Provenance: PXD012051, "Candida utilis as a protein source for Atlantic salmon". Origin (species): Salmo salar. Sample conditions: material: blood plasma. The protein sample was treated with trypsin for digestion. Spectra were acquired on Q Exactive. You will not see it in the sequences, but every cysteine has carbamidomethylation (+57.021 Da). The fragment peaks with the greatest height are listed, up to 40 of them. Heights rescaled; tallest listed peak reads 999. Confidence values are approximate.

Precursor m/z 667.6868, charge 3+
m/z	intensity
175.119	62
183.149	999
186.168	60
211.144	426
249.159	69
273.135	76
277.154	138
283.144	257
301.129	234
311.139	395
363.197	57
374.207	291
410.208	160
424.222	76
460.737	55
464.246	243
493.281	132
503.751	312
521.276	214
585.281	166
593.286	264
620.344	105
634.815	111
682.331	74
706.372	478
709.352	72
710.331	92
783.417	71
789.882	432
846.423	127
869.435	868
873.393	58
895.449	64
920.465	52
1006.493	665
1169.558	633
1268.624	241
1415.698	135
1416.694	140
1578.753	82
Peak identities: 175.12 = y1; 363.20 = y3; 464.25 = y4; 593.29 = y5; 706.37 = y6; 869.44 = y7; 1006.49 = y8; 503.75 = y8++; 1169.56 = y9; 585.28 = y9++; 1268.62 = y10; 634.82 = y10++; 1415.70 = y11; 1578.75 = y12; 789.88 = y12++; 846.42 = y13++; 183.15 = int. LP-CO; 211.14 = int. LP; 249.16 = int. IY-CO; 273.14 = int. YH-CO; 277.15 = int. IY; 283.14 = int. YF-CO; 301.13 = int. YH; 311.14 = int. YF; 374.21 = int. PIY; 410.21 = int. YFV; 424.22 = int. IYF; 521.28 = int. PIYF; 620.34 = int. PIYFV; 1416.69 = y11 isotope
Candidates:
- VLPIYFVYHYLETTSR (high, 99%)
Mods: none
Formula: C97H141N21O25
Calculated mass: 2000.0407 Da
Bond coverage: 12 of 15
Precursor neutral mass: 2000.039 Da